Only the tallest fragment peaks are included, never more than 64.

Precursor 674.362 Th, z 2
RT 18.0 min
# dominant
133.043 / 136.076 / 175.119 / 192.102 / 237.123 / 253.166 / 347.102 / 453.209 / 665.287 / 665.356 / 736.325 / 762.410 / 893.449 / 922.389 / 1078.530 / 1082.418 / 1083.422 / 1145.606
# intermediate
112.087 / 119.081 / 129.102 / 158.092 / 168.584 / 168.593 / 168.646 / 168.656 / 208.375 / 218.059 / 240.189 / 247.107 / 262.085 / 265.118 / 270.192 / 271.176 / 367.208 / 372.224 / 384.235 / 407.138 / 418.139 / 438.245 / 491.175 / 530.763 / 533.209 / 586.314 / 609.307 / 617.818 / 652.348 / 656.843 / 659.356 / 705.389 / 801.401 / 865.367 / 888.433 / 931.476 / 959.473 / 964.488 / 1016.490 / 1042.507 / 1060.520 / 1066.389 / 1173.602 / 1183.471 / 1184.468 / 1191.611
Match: LRNAMGSASATIR
Probability: 99%
Runners-up: nothing close
PTMs: none
Elemental formula: C54H98N20O18S
Bond coverage: 11 of 12
Measured neutral mass: 1346.709 Da
Order not shown by the fragments: S7-A8
Annotation:
112.087: imm. R-NH3
158.092: y1-NH3
175.119: y1
253.166: b2-NH3
270.192: b2
271.176: y2-NH3
367.208: b3-NH3
372.224: y3-NH3
384.235: b3
438.245: b4-NH3
530.763: b11(2+)
586.314: b5
609.307: y12-NH3(2+)
617.818: y12(2+)
665.356: parent-H2O(2+)
705.389: y7
762.410: y8
801.401: b8
888.433: b9
893.449: y9
931.476: a10
959.473: b10
964.488: y10
1042.507: b11-H2O
1060.520: b11
1078.530: y11
1145.606: a12
1173.602: b12
Likely also present: YTC(cam)GEAPDYDR, 2+, precursor 673.77. Ions: b2 265.118, y3 453.209, y5 665.287, y6 736.325, y7 865.367, y8 922.389, y9 1082.418, y10 1183.471

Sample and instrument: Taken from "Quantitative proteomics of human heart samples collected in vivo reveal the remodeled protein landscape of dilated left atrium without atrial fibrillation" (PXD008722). Sampled organism(s): Homo sapiens. The sample: material: right atrium biopsy; clinical group: mitral valve regurgitation; fraction: 7. Digestion enzyme: trypsin. The fragmentation method was HCD, and the measurements were made on Q Exactive.